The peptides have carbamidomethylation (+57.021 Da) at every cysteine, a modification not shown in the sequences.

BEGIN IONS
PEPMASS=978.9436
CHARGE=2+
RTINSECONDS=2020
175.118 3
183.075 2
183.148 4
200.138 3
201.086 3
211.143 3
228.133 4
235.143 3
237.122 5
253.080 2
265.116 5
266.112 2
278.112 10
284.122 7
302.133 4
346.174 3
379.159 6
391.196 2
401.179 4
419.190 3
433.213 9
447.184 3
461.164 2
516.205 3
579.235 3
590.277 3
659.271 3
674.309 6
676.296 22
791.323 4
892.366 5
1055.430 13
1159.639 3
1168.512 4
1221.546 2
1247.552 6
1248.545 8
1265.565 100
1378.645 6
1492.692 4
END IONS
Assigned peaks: 175.118 = y1, 183.075 = b2-H2O, 183.148 = int IP-CO, 200.138 = int NI-CO, 201.086 = b2, 211.143 = int IP, 228.133 = int NI, 237.122 = int TY-CO, 265.116 = int TY, 278.112 = int YN, 284.122 = b3-H2O, 302.133 = b3, 379.159 = int TYN, 391.196 = int YNI, 433.213 = y4, 447.184 = b4-H2O, 579.235 = b5, 590.277 = int PIYTD, 659.271 = y6-NH3, 674.309 = b6-H2O, 676.296 = y6, 791.323 = y7, 892.366 = y8, 1055.430 = y9, 1168.512 = y10, 1247.552 = y11-H2O, 1248.545 = y11-NH3, 1265.565 = y11, 1378.645 = y12, 1492.692 = y13
Suggested sequence: EATYNIPIYTDNEGNSR
Probability correct: 99%
Formula: C83H125N23O32
Theoretical neutral mass: 1955.8861 Da
From protein: histidine kinase (Fjoh_3461, A5FE88)
Location: 234-250
Organism: Flavobacterium johnsoniae
Stretches of unproven order: E1-A2, N12-E13, G14-S16

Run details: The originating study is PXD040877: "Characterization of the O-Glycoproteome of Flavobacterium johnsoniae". Species: Flavobacterium johnsoniae UW101. Digested with trypsin. Measured on Orbitrap Fusion Lumos.